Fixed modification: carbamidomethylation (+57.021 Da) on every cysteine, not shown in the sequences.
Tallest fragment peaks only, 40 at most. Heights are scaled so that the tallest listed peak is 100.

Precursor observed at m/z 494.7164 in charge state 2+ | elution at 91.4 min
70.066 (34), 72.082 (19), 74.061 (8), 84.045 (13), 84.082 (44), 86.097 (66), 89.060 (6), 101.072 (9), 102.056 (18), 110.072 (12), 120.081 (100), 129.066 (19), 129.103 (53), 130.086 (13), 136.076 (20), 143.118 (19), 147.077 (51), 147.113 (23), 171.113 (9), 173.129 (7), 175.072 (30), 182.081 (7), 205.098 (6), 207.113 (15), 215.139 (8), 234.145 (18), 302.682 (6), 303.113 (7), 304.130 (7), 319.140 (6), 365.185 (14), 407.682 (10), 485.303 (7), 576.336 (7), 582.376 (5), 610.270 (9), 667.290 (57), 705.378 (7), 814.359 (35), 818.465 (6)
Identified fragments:
mz,ion
147.113,y1
234.145,y2
365.185,y3
610.270,y5
667.290,y6
814.359,y7
407.682,y7++
175.072,b2
129.103,y1-H2O
130.086,y1-NH3
304.130,b3-H2O
147.077,a2
205.098,int(FG)
303.113,int(GNM)
319.140,int(FGN)
84.082,immonium K-NH3
120.081,immonium F
Top candidate: SSFGNMMSK
Certainty: 0.99
Also possible: n/a
Modified residues: none; Precursor mass error: +2.9 ppm; Matched intensity: 60%; Precursor neutral mass: 987.418 Da; Stretches of unproven order: N5-M6

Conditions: The sample was taken from Homo sapiens. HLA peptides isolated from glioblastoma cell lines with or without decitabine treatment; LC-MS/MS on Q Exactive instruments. Sample conditions: material: glioblastoma cell line cells. Spectra were acquired by HCD fragmentation.